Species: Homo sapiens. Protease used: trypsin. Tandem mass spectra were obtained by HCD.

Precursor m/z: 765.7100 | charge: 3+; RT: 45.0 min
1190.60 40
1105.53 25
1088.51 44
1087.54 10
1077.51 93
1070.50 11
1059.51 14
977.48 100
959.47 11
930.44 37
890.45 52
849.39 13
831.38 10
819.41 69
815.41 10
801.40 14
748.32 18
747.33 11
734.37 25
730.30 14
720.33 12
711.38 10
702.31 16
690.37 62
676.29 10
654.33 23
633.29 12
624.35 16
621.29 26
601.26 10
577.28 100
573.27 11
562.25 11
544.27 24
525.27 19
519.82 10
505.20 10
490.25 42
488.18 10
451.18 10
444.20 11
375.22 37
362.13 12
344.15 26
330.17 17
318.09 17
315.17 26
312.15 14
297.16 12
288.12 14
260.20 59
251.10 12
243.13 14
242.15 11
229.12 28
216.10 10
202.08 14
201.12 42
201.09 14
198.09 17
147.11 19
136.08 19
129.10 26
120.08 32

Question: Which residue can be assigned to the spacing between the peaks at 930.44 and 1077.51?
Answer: The distance between the peaks is 147.07, which fits the residue mass of phenylalanine (F), 147.07.

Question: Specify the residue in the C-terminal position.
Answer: K, that is, lysine.

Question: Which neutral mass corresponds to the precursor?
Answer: The neutral mass is 2294.108 Da, from (m/z − 1.00728) × 3.

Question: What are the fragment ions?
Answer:
147.11,y1 +K
260.20,y2 +L
375.22,y3 +D
490.25,y4 +N[Deamidated]
577.28,y5 +S
690.37,y6 +I
819.41,y7 +E
890.45,y8 +A
977.48,y9 +S
1105.53,y10 +Q
229.12,b2 +VE
344.15,b3 +D
815.41,b7
930.44,b8 +D
1077.51,b9 +F
1190.60,b10 +I
129.10,y1-H2O
801.40,y7-H2O
959.47,y9-H2O
1087.54,y10-H2O
1088.51,y10-NH3
544.27,y10-H2O²⁺
1059.51,b9-H2O
201.12,a2
198.09,internal-QS-H2O
201.09,internal-AE
216.10,internal-QS
242.15,internal-IQ
243.13,internal-EI
288.12,internal-SAE
312.15,internal-EIS-H2O
318.09,internal-SN[Deamidated]D
330.17,internal-EIS
120.08,F immonium

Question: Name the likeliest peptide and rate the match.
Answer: VEDLKTEDFIQSAEISN[Deamidated]DLK
Match confidence: 99%

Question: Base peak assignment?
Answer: Peak m/z 577.28 -> y5: the last 5 residues (SNDLK), charge 1+.

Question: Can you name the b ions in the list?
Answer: b2, b3, b7, b8, b9 and b10.